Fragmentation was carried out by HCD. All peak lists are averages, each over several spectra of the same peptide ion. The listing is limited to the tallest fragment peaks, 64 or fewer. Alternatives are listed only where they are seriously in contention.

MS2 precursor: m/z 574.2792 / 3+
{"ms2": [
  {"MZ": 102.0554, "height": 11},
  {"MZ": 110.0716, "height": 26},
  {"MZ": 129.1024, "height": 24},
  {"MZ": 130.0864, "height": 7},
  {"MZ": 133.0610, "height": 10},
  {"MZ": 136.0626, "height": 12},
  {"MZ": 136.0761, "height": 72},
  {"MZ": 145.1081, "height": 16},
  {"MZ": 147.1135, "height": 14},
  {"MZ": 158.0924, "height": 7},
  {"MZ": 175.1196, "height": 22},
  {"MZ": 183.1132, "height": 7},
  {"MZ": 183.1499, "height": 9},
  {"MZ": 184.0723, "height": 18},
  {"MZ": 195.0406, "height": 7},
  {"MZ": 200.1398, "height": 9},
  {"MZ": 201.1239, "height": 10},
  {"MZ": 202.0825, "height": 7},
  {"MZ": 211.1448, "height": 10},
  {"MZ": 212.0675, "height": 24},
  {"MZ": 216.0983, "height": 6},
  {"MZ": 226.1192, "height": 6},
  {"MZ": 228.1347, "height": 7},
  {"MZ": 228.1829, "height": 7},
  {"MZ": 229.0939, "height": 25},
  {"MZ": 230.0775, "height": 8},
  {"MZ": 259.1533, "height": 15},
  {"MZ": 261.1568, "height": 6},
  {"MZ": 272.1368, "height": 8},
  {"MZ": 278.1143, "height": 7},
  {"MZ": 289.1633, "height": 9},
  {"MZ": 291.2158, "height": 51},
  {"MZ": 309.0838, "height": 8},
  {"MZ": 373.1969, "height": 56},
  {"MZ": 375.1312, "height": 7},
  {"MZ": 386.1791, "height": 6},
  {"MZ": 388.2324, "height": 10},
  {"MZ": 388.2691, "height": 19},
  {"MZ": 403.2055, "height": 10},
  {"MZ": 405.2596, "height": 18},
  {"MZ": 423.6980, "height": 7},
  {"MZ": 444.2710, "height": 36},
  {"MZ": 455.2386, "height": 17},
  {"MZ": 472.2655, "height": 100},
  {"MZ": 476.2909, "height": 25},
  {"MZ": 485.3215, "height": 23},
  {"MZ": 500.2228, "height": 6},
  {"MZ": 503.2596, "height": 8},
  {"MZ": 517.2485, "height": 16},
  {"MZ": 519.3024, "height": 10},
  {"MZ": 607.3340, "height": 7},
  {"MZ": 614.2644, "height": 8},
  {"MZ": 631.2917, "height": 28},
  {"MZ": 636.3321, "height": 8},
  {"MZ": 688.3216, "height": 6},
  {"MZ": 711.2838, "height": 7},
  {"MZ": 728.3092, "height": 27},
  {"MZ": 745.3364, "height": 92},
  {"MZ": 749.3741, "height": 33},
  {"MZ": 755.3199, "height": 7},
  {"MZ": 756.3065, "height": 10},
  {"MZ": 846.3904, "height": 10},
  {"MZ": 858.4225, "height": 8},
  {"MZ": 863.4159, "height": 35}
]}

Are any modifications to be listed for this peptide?
Yes. On the peptide: an iTRAQ 4-plex tag on the N-terminus.

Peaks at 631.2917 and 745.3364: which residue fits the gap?
The gap equals 114.0447 and corresponds to asparagine (N), which has a residue mass of 114.0429.

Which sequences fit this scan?
1. [iTRAQ4plex]-NNVYNNINNNNNR (99%)

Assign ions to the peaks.
175.1196 y1 | 289.1633 y2 | 403.2055 y3 | 517.2485 y4 | 631.2917 y5 | 745.3364 y6 | 858.4225 y7 | 259.1533 b1 | 373.1969 b2 | 472.2655 b3 | 749.3741 b5 | 863.4159 b6 | 158.0924 y1-NH3 | 272.1368 y2-NH3 | 386.1791 y3-NH3 | 500.2228 y4-NH3 | 614.2644 y5-NH3 | 728.3092 y6-NH3 | 455.2386 b3-NH3 | 846.3904 b6-NH3 | 444.2710 a3 | 200.1398 int(NI-CO) | 228.1347 int(NI) | 229.0939 int(NN) | 278.1143 int(YN) | 136.0761 Imm-Y | 145.1081 cleaved tag